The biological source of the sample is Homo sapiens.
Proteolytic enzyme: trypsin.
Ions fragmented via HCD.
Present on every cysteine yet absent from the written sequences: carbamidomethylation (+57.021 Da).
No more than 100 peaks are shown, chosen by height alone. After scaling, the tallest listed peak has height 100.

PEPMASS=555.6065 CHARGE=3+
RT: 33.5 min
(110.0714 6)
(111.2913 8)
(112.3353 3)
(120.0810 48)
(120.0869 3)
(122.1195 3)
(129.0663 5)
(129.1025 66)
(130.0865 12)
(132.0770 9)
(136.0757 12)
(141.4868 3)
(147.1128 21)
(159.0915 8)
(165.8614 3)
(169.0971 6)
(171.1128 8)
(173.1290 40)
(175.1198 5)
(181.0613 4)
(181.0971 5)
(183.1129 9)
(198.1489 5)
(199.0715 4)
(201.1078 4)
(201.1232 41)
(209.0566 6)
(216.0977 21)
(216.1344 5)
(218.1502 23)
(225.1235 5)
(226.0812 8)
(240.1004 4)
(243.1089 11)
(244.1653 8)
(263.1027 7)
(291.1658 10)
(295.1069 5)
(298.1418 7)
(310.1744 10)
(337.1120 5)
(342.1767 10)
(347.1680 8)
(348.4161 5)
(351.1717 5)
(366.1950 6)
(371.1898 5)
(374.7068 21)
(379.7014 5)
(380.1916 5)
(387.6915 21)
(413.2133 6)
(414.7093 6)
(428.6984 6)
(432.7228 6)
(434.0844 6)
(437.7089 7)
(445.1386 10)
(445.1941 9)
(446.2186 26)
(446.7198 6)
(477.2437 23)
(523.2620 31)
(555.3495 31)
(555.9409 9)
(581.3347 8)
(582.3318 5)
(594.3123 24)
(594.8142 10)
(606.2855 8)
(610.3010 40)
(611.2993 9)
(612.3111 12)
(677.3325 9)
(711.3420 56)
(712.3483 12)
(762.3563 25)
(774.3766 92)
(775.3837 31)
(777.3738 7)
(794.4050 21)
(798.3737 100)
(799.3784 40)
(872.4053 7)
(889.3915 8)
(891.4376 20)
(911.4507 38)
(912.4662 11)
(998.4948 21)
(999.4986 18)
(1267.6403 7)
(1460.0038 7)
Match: REKTNFDPAEWGSK
Confidence in the match: 0.99
Calculated monoisotopic mass: 1663.7954 Da | Matched intensity: 32% | Protein match: Sperm surface protein Sp17 (SPA17, Q15506) | Location: 50-63 | Organism: Homo sapiens | Neutral mass: 1663.798 Da
What each peak is:
immonium F	120.0810
y1-H2O+	129.1025
y1-NH3+	130.0865
y1+	147.1128
immonium W	159.0915
y2-H2O+	216.1344
y3+	291.1658
PAE internal	298.1418
b6-H2O++	379.7014
b6-NH3++	380.1916
y7++	387.6915
b7-NH3++	437.7089
b7++	446.2186
b7++ 13C	446.7198
y4+	477.2437
y5+	606.2855
b5-NH3+	612.3111
y6+	677.3325
y7+	774.3766
y7+ 13C	775.3837
y8+	889.3915
b7+	891.4376